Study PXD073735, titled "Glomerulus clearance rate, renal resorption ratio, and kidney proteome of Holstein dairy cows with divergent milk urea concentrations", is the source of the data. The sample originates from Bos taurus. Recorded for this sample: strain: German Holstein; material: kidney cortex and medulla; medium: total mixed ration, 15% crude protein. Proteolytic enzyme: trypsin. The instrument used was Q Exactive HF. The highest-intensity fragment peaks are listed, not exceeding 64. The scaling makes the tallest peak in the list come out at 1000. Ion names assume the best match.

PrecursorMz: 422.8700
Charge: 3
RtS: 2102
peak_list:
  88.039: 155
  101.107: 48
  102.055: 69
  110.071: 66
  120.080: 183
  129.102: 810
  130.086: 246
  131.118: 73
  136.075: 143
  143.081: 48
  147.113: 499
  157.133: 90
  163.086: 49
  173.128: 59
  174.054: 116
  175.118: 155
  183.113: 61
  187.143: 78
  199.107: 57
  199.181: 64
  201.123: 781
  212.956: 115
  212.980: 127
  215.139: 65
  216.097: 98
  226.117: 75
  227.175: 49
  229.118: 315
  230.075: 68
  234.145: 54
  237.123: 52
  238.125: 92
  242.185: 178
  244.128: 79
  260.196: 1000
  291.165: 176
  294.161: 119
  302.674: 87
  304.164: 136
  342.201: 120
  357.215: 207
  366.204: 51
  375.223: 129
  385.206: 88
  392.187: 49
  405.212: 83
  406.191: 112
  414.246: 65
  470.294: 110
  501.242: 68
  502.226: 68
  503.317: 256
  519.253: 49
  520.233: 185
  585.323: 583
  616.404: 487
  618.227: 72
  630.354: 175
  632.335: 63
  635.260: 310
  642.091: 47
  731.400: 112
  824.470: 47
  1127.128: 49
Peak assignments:
y1 +K	147.11
y2 +S	234.15
y3 +G	291.17
y4 +D	406.19
y5 +N	520.23
y6 +D	635.26
b2 +IW[Trp->Kynurenin]	304.16
b3 +T	405.21
b4 +N	519.25
b5 +I	632.34
y1-18	129.10
y1-17	130.09
y6-17	618.23
b4-18	501.24
b4-17	502.23
imm. D	88.04
imm. K	101.11
Assignment: IW[Trp->Kynurenin]TNIDNDGSK [90%]
PTMs: oxidation to kynurenine on W2
Chemical formula: C53H83N15O21
Intensity explained: 30%
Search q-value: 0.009
Species: Bos taurus
Stretches of unproven order: I1-W2